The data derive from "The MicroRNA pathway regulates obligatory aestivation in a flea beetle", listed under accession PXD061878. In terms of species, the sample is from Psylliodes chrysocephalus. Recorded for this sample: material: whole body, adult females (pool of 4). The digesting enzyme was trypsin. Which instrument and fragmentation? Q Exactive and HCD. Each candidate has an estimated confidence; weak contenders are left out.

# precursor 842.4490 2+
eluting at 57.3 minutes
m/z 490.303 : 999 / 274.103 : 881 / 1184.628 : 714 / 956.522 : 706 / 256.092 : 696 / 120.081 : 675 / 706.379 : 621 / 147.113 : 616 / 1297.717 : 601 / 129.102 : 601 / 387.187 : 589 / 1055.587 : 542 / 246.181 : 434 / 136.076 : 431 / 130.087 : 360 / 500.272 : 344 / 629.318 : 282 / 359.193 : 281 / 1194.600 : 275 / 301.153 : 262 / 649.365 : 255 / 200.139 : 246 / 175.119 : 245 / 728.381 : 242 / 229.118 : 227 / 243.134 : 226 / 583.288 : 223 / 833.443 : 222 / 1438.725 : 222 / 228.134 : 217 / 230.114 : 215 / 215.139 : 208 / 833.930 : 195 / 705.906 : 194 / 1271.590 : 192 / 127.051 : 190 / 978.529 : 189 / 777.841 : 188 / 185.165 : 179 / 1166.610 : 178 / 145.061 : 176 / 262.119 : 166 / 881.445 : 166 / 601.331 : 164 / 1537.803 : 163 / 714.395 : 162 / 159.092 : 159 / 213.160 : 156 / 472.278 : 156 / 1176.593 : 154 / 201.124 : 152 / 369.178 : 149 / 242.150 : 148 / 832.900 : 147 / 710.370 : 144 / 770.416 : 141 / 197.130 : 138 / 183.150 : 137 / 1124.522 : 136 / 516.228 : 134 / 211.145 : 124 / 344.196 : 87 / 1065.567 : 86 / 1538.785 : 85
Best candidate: GSEILEVLHSEPFVK
How sure: almost certain, 99%
PTMs: none
Mass error: -2.7 ppm
Bond coverage: 11 of 14
Source protein: 26S proteasome non-ATPase regulatory subunit 6 (PSYICH_LOCUS15534, A0A9P0GLI5)
Location: 243-257
Protein's organism: Psylliodes chrysocephalus
Neutral mass: 1682.883 Da
Peak labels:
m/z 490.303 : 999 <y4> / 274.103 : 881 <b3> / 1184.628 : 714 <y10> / 956.522 : 706 <y8> / 256.092 : 696 <b3-H2O> / 120.081 : 675 <imm. F> / 706.379 : 621 <y6> / 147.113 : 616 <y1> / 1297.717 : 601 <y11> / 129.102 : 601 <y1-H2O> / 387.187 : 589 <b4> / 1055.587 : 542 <y9> / 246.181 : 434 <y2> / 136.076 : 431 <?> / 130.087 : 360 <y1-NH3> / 500.272 : 344 <b5> / 629.318 : 282 <b6> / 359.193 : 281 <a4> / 1194.600 : 275 <b11> / 301.153 : 262 <?> / 649.365 : 255 <y11++> / 200.139 : 246 <?> / 175.119 : 245 <?> / 728.381 : 242 <b7> / 229.118 : 227 <int(EV)> / 243.134 : 226 <int(EI)> / 583.288 : 223 <?> / 833.443 : 222 <precursor-H2O++> / 1438.725 : 222 <b13> / 228.134 : 217 <?> / 230.114 : 215 <?> / 215.139 : 208 <int(EI-CO)> / 833.930 : 195 <precursor-NH3++> / 705.906 : 194 <y12++> / 1271.590 : 192 <?> / 127.051 : 190 <b2-H2O> / 978.529 : 189 <b9> / 777.841 : 188 <?> / 185.165 : 179 <int(VL-CO)> / 1166.610 : 178 <y10-H2O> / 145.061 : 176 <b2> / 262.119 : 166 <?> / 881.445 : 166 <?> / 601.331 : 164 <y5-H2O> / 1537.803 : 163 <b14> / 714.395 : 162 <?> / 159.092 : 159 <?> / 213.160 : 156 <int(VL)> / 472.278 : 156 <a5> / 1176.593 : 154 <b11-H2O> / 201.124 : 152 <int(EV-CO)> / 369.178 : 149 <b4-H2O> / 242.150 : 148 <?> / 832.900 : 147 <?> / 710.370 : 144 <b7-H2O> / 770.416 : 141 <y13++> / 197.130 : 138 <?> / 183.150 : 137 <?> / 1124.522 : 136 <?> / 516.228 : 134 <?> / 211.145 : 124 <?> / 344.196 : 87 <int(PFV)> / 1065.567 : 86 <b10> / 1538.785 : 85 <?>